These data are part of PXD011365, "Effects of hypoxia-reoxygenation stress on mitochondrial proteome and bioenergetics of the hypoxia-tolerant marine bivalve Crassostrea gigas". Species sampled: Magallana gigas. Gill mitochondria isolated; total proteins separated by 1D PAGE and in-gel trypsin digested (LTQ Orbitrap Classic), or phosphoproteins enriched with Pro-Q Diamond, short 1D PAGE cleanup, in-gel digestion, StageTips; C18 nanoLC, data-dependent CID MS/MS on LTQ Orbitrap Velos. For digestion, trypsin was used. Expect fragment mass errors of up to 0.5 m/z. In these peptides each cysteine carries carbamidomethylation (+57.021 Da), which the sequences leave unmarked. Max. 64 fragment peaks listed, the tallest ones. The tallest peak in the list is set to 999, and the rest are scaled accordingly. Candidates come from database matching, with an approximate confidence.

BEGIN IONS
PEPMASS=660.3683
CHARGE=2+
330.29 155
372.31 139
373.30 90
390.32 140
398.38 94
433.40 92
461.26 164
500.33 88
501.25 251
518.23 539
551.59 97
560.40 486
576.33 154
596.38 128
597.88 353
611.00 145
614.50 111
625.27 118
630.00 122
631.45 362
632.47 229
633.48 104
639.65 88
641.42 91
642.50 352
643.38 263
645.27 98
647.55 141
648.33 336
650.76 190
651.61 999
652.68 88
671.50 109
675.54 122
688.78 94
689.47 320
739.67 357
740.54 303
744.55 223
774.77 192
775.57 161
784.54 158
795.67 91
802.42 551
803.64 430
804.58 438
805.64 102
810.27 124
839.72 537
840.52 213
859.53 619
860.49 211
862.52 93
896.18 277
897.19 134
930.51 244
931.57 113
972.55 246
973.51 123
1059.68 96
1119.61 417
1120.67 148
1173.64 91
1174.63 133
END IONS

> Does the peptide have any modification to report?
No, there is none to report.

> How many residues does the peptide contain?
Length: 11 residues.

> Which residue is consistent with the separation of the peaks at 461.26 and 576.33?
The separation is 115.07, consistent with aspartate (D) at residue mass 115.03.

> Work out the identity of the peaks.
390.32: y3 +ENK, 518.23: y4 +Q, 631.45: y5 +I, 744.55: y6 +L, 859.53: y7 +D, 972.55: y8 +L, 1119.61: y9 +F, 560.40: y9(2+), 611.00: y10(2+) +T, 461.26: b4, 576.33: b5 +D, 689.47: b6 +L, 802.42: b7 +I, 930.51: b8 +Q, 1059.68: b9 +E, 1173.64: b10 +N, 500.33: y4-H2O, 501.25: y4-NH3, 330.29: b3-H2O, 784.54: b7-H2O, 433.40: a4, 651.61: parent-H2O(2+), 860.49: y7 isotope, 931.57: b8 isotope, 973.51: y8 isotope, 1120.67: y9 isotope

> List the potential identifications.
VTFLDLIQENK
Estimated probability: 90%
Could also be: none

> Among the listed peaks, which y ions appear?
y3, y4, y5, y6, y7, y8, y9 and y10.

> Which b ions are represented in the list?
b4, b5, b6, b7, b8, b9 and b10.

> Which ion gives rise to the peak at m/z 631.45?
The signal at m/z 631.45 is annotated y5: the last 5 residues (IQENK), charge 1+.